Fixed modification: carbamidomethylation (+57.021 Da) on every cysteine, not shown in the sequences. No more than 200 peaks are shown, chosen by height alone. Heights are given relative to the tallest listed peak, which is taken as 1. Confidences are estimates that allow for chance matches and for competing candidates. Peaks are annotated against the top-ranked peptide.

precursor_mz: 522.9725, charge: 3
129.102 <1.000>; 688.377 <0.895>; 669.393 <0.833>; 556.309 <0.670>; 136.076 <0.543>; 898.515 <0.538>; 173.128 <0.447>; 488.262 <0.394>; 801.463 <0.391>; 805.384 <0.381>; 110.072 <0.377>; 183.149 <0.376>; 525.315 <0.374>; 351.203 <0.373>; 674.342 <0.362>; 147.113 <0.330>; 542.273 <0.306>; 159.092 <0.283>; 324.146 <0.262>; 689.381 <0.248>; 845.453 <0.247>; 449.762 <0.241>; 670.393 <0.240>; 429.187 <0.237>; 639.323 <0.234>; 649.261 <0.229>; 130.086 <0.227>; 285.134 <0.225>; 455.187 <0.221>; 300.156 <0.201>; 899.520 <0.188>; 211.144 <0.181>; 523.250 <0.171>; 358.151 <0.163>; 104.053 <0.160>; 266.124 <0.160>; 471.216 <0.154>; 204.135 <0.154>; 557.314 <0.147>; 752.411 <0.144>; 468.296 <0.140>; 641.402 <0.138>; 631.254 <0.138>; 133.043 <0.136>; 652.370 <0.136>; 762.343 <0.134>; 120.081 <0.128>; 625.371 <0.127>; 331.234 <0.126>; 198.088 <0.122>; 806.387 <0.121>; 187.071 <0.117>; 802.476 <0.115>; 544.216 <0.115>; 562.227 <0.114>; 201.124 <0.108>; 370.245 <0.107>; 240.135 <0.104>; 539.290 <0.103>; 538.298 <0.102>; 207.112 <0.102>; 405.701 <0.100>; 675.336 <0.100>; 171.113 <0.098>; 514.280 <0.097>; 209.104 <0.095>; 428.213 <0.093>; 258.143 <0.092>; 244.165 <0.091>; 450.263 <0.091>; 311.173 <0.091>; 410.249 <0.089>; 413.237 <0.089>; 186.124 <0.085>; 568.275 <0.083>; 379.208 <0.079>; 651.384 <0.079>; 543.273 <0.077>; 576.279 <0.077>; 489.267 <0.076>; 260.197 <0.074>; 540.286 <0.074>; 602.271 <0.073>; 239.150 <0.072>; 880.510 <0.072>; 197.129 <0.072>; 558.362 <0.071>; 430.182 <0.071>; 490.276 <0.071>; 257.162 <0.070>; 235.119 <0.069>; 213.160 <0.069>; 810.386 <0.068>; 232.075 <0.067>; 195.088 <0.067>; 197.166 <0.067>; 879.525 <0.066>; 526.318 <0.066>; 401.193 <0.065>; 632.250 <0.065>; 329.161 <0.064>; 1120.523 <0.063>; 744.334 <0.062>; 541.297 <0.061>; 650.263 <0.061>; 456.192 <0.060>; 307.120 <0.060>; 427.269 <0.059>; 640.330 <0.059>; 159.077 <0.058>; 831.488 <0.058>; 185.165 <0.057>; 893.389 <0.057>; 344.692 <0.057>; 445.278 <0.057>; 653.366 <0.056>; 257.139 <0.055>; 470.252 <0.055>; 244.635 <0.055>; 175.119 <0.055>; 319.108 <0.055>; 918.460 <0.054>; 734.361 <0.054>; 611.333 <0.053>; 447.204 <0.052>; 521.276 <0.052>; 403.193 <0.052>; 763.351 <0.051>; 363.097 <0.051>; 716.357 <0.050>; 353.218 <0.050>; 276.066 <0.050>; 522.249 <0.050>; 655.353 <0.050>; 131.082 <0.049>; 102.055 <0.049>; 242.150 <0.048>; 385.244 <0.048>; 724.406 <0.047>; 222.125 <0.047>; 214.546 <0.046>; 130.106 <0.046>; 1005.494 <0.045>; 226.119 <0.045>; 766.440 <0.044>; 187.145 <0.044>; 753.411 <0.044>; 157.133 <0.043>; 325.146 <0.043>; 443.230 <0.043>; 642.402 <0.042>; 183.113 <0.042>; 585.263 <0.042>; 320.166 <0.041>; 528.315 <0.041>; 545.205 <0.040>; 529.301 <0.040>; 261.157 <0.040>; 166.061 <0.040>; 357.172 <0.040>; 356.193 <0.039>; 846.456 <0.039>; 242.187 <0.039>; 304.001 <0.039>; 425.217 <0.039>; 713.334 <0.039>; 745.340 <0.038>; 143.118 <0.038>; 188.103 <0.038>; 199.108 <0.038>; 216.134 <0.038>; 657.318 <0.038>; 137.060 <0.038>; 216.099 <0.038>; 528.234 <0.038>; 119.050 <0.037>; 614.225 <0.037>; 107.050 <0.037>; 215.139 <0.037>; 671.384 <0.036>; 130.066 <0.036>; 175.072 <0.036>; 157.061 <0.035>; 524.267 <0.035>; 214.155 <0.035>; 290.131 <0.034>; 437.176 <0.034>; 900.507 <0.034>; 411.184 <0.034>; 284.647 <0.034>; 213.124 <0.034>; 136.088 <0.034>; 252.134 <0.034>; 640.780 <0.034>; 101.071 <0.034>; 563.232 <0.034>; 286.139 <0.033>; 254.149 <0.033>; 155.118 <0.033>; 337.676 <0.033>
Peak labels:
- y1 +K, 147.11
- y2 +L, 260.20
- y3 +A, 331.23
- y4 +H, 468.30
- y5 +G, 525.32
- y6 +Y, 688.38
- y6²⁺, 344.69
- y7 +L, 801.46
- y8 +P, 898.52
- y8²⁺, 449.76
- b2 +KQ, 257.16
- b3 +L, 370.25
- b4 +G, 427.27
- b5 +E, 556.31
- b6 +I, 669.39
- b7 +P, 766.44
- b8 +L, 879.53
- y1-H2O, 129.10
- y1-NH3, 130.09
- y2-H2O, 242.19
- b2-H2O, 239.15
- b2-NH3, 240.14
- b2-H2O²⁺, 120.08
- b3-NH3, 353.22
- b5-H2O, 538.30
- b6-H2O, 651.38
- b6-NH3, 652.37
- a5, 528.32
- a6, 641.40
- internal GHA, 266.12
- internal LGE, 300.16
- internal YGH, 358.15
- internal GHAL, 379.21
- internal LGEI, 413.24
- internal QLGE, 428.21
- internal YGHA, 429.19
- internal PLYGHA, 639.32
- imm(Q), 101.07
- imm(E), 102.06
- imm(H), 110.07
- imm(Y), 136.08
- y1-H2O+i, 130.11
- y8²⁺+i, 450.26
- y5+i, 526.32
- b5+i, 557.31
- internal PLYGHA+i, 640.33
- a6+i, 642.40
- b6+i, 670.39
- y6+i, 689.38
- y8+i, 899.52
Proposed peptides:
#1 KQLGEIPLYGHALK | 0.99
Modified residues: none; Molecular formula: C73H119N19O19; Monoisotopic mass: 1565.8930 Da; Precursor error: +1.7 ppm; Taxon: Helicobacter cinaedi

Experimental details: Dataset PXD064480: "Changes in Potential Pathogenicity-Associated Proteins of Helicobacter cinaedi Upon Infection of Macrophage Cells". Origin (species): Helicobacter cinaedi CCUG 18818 = ATCC BAA-847. Conditions of this sample: strain: ATCC BAA-847. enzyme=trypsin. The measurements were made on Q Exactive HF.